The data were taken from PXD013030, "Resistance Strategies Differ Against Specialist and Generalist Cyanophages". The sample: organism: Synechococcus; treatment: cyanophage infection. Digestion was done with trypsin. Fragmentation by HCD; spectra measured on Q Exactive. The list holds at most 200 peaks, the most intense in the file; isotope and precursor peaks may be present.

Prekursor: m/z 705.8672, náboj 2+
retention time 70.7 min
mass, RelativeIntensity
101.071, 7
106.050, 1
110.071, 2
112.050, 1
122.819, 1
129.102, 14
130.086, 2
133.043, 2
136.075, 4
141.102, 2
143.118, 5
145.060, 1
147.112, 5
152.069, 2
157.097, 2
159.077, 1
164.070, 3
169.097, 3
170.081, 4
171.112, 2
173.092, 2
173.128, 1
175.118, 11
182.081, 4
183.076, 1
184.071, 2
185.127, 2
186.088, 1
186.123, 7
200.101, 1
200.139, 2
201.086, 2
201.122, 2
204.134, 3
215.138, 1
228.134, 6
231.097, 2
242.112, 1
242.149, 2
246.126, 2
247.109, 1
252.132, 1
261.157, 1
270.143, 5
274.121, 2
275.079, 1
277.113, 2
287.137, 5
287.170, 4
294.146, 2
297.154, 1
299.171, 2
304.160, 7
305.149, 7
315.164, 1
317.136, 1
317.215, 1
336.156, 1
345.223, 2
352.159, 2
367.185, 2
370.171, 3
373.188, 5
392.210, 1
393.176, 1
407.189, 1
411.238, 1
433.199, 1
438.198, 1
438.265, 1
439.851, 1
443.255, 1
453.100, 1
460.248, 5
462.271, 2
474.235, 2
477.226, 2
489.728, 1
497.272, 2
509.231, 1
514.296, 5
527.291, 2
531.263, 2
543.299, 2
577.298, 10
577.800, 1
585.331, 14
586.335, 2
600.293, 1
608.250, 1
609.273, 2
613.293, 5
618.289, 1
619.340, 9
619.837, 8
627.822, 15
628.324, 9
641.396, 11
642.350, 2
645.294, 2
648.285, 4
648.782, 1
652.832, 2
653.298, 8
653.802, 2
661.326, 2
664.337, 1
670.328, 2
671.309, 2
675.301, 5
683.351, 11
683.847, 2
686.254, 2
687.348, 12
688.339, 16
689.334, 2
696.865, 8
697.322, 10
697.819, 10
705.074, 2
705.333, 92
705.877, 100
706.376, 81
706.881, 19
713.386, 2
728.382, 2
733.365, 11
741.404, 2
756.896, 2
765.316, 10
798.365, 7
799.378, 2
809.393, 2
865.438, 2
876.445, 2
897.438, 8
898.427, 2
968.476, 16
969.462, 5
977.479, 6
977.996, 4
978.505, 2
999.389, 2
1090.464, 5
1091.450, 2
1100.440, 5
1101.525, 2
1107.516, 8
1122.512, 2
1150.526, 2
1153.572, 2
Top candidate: none found
Measured neutral mass: 1409.720 Da